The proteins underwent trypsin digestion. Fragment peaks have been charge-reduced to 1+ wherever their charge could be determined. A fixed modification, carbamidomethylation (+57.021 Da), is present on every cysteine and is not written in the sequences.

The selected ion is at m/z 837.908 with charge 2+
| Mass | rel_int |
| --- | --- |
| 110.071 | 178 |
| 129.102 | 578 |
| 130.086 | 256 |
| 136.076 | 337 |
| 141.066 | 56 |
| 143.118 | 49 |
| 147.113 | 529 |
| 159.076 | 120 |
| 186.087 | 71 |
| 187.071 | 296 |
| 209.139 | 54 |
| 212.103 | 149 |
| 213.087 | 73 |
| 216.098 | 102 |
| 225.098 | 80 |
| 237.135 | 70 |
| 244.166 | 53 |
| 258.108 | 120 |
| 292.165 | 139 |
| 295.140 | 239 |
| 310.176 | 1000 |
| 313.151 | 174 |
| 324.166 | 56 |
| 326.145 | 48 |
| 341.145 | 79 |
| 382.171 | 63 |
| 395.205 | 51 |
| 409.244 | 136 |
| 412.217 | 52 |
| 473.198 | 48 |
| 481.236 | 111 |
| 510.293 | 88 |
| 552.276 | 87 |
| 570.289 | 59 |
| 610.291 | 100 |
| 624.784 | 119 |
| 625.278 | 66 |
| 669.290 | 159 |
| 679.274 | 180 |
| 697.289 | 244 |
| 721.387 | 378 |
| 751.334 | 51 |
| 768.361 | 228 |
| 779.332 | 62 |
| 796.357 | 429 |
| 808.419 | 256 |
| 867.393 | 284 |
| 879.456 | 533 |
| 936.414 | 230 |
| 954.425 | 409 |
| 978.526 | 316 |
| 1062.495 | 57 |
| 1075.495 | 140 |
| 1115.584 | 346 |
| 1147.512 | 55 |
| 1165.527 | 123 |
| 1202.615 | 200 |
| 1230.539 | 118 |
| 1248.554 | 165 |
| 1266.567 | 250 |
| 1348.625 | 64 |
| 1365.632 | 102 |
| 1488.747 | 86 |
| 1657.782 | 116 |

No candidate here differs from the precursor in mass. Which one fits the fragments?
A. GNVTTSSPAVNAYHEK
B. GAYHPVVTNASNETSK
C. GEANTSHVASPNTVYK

Pick C, GEANTSHVASPNTVYK. Matches (b and y ions) = 1 for A, 1 for B and 21 for C.

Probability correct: 99%
Fragment assignments: 110.071 imm. H, 129.102 y1-H2O, 130.086 y1-NH3, 136.076 imm. Y, 147.113 y1, 159.076 a2, 186.087 internal-AN, 187.071 b2, 209.139 internal-HV-CO, 212.103 internal-PN, 216.098 internal-NT, 225.098 internal-SH, 237.135 internal-HV, 258.108 b3, 292.165 y2-H2O, 295.140 internal-PNT-H2O, 310.176 y2, 313.151 internal-PNT, 324.166 internal-SHV, 326.145 internal-TSH, 395.205 internal-SHVA, 409.244 y3, 412.217 internal-PNTV, 473.198 b5, 510.293 y4, 624.784 b13-H2O++, 625.278 b13-NH3++, 669.290 a7, 679.274 b7-H2O, 697.289 b7, 721.387 y6, 768.361 a8, 779.332 b8-NH3, 796.357 b8, 808.419 y7, 867.393 b9, 879.456 y8, 936.414 b10-H2O, 954.425 b10, 978.526 y9, 1115.584 y10, 1147.512 b12-H2O, 1165.527 b12, 1202.615 y11, 1248.554 b13-H2O, 1266.567 b13, 1365.632 b14, 1488.747 y14